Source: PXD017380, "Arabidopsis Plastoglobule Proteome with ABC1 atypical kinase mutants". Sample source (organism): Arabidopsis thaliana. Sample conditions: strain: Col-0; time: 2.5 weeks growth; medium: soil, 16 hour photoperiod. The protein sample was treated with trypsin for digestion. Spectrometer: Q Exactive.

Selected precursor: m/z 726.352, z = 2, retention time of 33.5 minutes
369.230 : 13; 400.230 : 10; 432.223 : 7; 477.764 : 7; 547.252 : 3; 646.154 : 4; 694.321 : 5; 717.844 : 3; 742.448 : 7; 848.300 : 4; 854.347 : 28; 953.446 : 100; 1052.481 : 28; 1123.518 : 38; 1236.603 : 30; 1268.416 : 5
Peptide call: SQLAVVC[Carbamidomethyl]FDAEGR - 0.99
Formula: C61H98N18O21S
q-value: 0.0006
Order taken from the database: S1-Q2, A10-R13
Fragment assignments: y4 (432.223) | y5 (547.252) | y6 (694.321) | precursor-NH3^2 (717.844) | y7 (854.347) | y9 (1052.481) | y10 (1123.518) | y11 (1236.603)